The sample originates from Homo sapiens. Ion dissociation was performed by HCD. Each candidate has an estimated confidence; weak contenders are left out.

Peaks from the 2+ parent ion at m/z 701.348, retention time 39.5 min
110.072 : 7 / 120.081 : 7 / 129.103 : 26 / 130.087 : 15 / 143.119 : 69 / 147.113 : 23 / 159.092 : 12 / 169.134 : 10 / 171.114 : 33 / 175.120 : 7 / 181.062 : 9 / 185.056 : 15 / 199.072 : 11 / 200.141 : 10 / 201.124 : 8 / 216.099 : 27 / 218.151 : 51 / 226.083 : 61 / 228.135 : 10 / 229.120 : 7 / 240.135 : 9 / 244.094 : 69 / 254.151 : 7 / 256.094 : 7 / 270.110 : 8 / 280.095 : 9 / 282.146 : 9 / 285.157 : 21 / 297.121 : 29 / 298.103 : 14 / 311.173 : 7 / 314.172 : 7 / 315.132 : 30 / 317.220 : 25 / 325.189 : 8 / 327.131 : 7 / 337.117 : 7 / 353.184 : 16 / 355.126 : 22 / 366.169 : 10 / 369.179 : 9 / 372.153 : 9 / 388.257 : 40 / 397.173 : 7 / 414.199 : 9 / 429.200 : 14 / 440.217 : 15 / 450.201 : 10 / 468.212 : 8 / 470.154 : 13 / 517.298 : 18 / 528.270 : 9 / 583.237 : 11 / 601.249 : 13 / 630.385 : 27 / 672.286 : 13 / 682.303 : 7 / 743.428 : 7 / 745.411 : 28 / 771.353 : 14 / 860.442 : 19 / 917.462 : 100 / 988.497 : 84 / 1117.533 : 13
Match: GLNEAGDDLEAVAK
Posterior probability: 99%
Lower-ranked matches: none found
PTMs: none
Formula: C58H96N16O24
Theoretical neutral mass: 1400.6783 Da
Cleavages seen: 12 of 13
Protein match: eIF5-mimic protein 1 (BZW2, Q9Y6E2)
Protein positions: 37-50
Ion assignments:
917.462,y_9
988.497,y_10
244.094,int. NE
143.119,a_2
226.083,int. NE-H2O
218.151,y_2
388.257,y_4
171.114,b_2
315.132,int. NEA
297.121,int. NEA-H2O
745.411,y_7
216.099,int. NE-CO
630.385,y_6
129.103,y_1-H2O
317.220,y_3
147.113,y_1
285.157,b_3
860.442,y_8
517.298,y_5
130.087,y_1-NH3
429.200,int. DLEA
1117.533,y_11
228.135,int. LN
200.141,y_2-H2O
414.199,b_4
372.153,int. NEAG
201.124,y_2-NH3
468.212,b_5-NH3
397.173,b_4-NH3
229.120,int. DL
314.172,int. LEA